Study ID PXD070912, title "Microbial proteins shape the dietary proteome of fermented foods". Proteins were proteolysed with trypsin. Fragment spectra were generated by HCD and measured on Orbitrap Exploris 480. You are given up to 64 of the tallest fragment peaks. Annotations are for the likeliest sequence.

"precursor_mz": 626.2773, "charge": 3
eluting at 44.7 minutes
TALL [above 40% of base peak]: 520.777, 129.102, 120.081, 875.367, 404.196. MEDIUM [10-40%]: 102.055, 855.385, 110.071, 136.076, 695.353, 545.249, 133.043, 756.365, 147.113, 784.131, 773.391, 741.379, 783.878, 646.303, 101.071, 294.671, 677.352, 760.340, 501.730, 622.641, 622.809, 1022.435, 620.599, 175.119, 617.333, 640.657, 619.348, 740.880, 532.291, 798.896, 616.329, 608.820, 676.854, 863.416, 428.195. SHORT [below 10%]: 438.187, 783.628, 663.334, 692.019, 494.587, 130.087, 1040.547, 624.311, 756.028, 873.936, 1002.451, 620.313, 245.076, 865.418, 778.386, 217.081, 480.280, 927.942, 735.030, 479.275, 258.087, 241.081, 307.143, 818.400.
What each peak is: 147.113 y1 | 307.143 y2 | 404.196 y3 | 532.291 y4 | 695.353 y5 | 855.385 y6 | 428.195 y6++ | 1002.451 y7 | 501.730 y7++ | 545.249 b4 | 646.303 b5 | 760.340 b6 | 875.367 b7 | 438.187 b7++ | 1022.435 b8 | 129.102 y1-H2O | 130.087 y1-NH3 | 620.599 parent-NH3+++ | 120.081 imm F | 133.043 imm C(cam) | 136.076 imm Y
Interpretation: RC[Carbamidomethyl]LDTNDFC[Carbamidomethyl]YKPC[Carbamidomethyl]K
ID confidence: 0.99
Also possible: nothing close
Formula: C78H121N23O25S3
Theoretical neutral mass: 1875.8066 Da
Share of listed intensity explained: 46%
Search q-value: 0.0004
Precursor neutral mass: 1875.810 Da
Specificity: one end was not made by the enzyme
Order not fixed by the main ion series: R1-D4